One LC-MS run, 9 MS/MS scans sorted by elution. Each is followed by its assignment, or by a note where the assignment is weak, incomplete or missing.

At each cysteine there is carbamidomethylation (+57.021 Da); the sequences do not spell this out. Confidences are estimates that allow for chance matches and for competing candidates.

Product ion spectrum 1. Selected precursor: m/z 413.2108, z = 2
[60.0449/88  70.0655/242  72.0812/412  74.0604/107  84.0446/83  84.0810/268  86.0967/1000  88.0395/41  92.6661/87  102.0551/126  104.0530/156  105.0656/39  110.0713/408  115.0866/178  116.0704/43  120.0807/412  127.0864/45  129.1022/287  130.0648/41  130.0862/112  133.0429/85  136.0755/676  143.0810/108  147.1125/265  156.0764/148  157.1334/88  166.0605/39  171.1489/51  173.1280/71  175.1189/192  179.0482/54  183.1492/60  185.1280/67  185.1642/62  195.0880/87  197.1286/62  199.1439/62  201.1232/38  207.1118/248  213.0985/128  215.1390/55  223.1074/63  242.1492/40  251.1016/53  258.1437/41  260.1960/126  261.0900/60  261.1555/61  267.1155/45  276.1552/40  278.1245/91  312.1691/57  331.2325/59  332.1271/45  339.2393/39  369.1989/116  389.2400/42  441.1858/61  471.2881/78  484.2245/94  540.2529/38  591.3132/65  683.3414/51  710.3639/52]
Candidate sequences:
1) AYEMALK (0.98)
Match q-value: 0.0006
Ion assignments: 84.0446 E-H2O immonium, 84.0810 K-NH3 immonium, 86.0967 L/I immonium, 102.0551 E immonium, 104.0530 M immonium, 129.1022 y1-H2O, 130.0862 y1-NH3, 136.0755 Y immonium, 147.1125 y1, 207.1118 a2, 260.1960 y2, 331.2325 y3, 332.1271 internal EMA, 591.3132 y5

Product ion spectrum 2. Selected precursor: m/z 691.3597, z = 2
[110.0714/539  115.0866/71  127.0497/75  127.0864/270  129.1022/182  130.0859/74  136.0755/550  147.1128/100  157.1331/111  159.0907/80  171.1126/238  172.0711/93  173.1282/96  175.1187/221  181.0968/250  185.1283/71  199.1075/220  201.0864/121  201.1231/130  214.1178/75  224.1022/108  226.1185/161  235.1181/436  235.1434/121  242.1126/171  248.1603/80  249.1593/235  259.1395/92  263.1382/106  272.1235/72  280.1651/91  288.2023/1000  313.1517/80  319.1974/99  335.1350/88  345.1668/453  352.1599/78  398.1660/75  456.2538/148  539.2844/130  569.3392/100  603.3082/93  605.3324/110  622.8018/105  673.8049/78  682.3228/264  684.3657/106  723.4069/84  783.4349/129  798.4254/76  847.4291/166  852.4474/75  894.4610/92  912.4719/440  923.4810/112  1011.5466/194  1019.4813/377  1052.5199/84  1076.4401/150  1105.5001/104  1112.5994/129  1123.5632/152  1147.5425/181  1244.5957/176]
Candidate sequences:
1) GNPTVEVDLHTAK as its M+1 isotope (0.90)
Ion assignments: 110.0714 H immonium, 129.1022 y1-H2O, 130.0859 y1-NH3, 147.1128 y1, 172.0711 b2, 201.1231 y2-NH3, 313.1517 internal NPT, 319.1974 y3, 352.1599 b4-H2O, 456.2538 y4, 569.3392 y5, 605.3324 y11^2, 684.3657 y6, 783.4349 y7, 894.4610 y8-H2O, 912.4719 y8, 1011.5466 y9, 1112.5994 y10
Looks chimeric with: HPQGDMIAEDIR (2+), giving 175.1187 y1, 235.1181 b2, 288.2023 y2, 603.3082 y5, 847.4291 y7, 1019.4813 y9, 1147.5425 y10, 1244.5957 y11

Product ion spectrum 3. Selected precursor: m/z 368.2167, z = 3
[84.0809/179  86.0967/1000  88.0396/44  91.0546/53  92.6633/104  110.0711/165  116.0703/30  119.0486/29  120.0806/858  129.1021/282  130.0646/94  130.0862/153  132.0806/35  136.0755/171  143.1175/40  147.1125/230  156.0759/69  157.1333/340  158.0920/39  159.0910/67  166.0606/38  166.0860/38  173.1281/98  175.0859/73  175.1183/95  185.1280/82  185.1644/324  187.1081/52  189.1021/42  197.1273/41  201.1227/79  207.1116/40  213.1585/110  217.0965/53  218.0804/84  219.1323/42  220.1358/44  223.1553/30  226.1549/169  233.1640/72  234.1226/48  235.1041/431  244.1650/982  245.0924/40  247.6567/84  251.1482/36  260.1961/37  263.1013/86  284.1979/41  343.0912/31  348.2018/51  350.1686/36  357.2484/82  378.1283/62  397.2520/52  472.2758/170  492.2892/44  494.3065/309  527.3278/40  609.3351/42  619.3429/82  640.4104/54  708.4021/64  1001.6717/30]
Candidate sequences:
1) TKHELHIPK (0.75)
Ion assignments: 84.0809 K-NH3 immonium, 86.0967 L/I immonium, 110.0711 H immonium, 129.1021 y1-H2O, 130.0862 y1-NH3, 147.1125 y1, 226.1549 y2-H2O, 244.1650 y2, 247.6567 y4^2, 348.2018 internal HIP, 357.2484 y3, 492.2892 y8-H2O^2, 494.3065 y4, 609.3351 b5

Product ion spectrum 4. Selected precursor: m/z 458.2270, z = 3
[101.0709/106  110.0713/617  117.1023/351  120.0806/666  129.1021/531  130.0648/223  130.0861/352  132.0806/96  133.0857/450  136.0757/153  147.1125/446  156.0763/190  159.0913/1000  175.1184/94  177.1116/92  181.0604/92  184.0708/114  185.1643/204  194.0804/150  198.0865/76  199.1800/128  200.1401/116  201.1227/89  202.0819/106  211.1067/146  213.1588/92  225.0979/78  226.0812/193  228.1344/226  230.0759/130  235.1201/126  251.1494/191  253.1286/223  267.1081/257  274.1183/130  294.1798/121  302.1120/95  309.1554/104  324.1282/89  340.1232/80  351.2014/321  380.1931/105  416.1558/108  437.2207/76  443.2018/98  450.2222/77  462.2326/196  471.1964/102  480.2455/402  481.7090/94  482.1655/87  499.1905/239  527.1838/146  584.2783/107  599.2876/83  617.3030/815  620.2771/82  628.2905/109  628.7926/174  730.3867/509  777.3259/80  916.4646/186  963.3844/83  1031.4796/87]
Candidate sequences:
1) VQNDWLHEGFK (0.99)
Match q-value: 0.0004
Ion assignments: 101.0709 Q immonium, 110.0713 H immonium, 120.0806 F immonium, 129.1021 y1-H2O, 130.0861 y1-NH3, 147.1125 y1, 159.0913 W immonium, 200.1401 a2, 202.0819 internal ND-CO, 211.1067 b2-NH3, 228.1344 b2, 230.0759 internal ND, 251.1494 internal LH, 267.1081 internal HE, 274.1183 internal DW-CO, 294.1798 y2, 302.1120 internal DW, 309.1554 y5^2, 324.1282 internal HEG, 351.2014 y3, 380.1931 internal LHE, 416.1558 internal NDW, 450.2222 y7-NH3^2, 462.2326 y4-H2O, 471.1964 internal HEGF, 480.2455 y4, 599.2876 y5-H2O, 617.3030 y5, 628.2905 y10-H2O^2, 628.7926 y10-NH3^2, 730.3867 y6, 916.4646 y7

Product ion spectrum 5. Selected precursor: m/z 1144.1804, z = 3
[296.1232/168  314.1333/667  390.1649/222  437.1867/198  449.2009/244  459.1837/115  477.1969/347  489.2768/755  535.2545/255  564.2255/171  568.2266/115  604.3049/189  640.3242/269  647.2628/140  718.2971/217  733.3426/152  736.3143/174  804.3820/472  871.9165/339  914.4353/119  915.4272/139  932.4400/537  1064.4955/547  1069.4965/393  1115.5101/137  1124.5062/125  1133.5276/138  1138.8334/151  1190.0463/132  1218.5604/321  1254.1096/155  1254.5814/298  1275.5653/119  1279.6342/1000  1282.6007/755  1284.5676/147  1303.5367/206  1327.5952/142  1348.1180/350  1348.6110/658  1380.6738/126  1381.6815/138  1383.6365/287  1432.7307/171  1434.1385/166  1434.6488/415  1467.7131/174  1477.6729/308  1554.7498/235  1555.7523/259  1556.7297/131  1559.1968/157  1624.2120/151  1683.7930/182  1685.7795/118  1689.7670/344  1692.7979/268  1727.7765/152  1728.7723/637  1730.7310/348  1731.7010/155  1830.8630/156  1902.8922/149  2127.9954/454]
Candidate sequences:
1) SPEYSTAMGAGGGHPEAFESSTPLHQAEDSQVR (0.99)
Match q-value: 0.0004
Ion assignments: 296.1232 b3-H2O, 314.1333 b3, 390.1649 internal PEY, 449.2009 a4, 459.1837 b4-H2O, 477.1969 b4, 489.2768 y4, 535.2545 y9^2, 564.2255 b5, 604.3049 y5, 640.3242 y11^2, 647.2628 b6-H2O, 718.2971 b7-H2O, 733.3426 y6, 736.3143 b7, 804.3820 y7, 914.4353 y8-H2O, 915.4272 y8-NH3, 932.4400 y8, 1064.4955 y19^2, 1069.4965 y9, 1124.5062 y20-NH3^2, 1190.0463 y22^2, 1218.5604 y23^2, 1279.6342 y11, 1282.6007 y25^2, 1303.5367 b14, 1348.1180 y26^2, 1348.6110 y26^2 M+1, 1380.6738 y12, 1381.6815 y12 M+1, 1383.6365 y27^2, 1434.1385 y28^2, 1434.6488 y28^2 M+1, 1467.7131 y13, 1477.6729 y29^2, 1554.7498 y14, 1555.7523 y14 M+1, 1559.1968 y30^2, 1683.7930 y15, 1830.8630 y16, 2127.9954 y19

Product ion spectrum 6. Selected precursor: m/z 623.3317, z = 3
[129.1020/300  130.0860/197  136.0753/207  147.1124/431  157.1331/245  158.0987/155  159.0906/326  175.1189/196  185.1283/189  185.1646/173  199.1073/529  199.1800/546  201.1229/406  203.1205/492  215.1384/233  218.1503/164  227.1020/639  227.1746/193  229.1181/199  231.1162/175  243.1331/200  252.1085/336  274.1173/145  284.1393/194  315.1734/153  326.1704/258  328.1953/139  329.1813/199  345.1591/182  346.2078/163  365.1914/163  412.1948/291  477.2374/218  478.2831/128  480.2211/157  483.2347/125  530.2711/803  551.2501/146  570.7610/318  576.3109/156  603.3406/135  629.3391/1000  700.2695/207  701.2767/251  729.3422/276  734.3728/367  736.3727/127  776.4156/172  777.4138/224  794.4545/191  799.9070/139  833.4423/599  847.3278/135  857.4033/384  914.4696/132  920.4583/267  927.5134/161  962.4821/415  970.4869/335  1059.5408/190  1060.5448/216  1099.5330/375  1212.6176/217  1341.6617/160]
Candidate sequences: unknown

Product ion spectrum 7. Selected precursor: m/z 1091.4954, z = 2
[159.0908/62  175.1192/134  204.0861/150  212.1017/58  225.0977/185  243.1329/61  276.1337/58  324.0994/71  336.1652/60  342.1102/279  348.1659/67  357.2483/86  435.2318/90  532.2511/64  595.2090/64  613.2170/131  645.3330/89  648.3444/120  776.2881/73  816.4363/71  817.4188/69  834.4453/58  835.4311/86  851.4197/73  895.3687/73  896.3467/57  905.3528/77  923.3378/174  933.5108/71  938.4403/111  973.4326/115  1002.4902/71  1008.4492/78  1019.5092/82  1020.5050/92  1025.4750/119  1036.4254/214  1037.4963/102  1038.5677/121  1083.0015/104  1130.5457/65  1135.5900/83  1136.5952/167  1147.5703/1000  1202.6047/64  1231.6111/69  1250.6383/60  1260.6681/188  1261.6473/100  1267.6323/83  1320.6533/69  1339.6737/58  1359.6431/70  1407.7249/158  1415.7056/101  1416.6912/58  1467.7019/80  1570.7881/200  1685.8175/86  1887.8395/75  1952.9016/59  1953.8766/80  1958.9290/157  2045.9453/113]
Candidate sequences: unknown

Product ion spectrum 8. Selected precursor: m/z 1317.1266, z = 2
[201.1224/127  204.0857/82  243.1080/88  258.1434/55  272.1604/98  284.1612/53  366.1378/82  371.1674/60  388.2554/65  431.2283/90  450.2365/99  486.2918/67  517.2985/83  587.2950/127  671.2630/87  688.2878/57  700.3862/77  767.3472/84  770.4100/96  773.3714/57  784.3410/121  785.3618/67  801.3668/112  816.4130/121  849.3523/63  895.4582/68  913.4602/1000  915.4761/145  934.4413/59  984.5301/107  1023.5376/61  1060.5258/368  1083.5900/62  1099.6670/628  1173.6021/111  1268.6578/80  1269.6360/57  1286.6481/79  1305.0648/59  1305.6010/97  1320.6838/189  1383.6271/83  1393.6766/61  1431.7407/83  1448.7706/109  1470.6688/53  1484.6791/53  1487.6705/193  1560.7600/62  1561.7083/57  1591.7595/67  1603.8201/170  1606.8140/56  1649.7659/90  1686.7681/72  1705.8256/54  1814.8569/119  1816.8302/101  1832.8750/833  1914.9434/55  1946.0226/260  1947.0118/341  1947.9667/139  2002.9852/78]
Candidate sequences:
1) WMAGNQLPSGCYANVGNLLHTAMK (0.90)
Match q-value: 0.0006
Ion assignments: 243.1080 internal AGN, 371.1674 internal AGNQ, 450.2365 y4, 587.2950 y5, 671.2630 b6-NH3, 688.2878 b6, 700.3862 y6, 773.3714 a7, 784.3410 b7-NH3, 801.3668 b7, 984.5301 y9, 1083.5900 y10, 1268.6578 y12, 1431.7407 y13, 1591.7595 y14, 1814.8569 y17-H2O, 1832.8750 y17

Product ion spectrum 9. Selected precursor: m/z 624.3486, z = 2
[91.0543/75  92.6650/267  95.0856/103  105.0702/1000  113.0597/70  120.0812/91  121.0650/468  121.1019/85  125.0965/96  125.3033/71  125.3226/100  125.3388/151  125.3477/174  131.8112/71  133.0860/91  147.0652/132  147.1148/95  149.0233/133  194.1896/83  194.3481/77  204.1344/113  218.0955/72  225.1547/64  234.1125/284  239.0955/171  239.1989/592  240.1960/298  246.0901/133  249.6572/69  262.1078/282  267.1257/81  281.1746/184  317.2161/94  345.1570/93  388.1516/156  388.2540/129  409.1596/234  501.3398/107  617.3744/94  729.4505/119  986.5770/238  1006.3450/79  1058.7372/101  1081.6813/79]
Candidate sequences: unknown

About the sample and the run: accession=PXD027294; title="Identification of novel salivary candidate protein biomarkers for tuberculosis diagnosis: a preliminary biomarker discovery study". The sample was taken from Homo sapiens. Conditions of this sample: material: saliva. The peptides come from proteins digested with trypsin. Fragmentation by HCD; spectra measured on Q Exactive.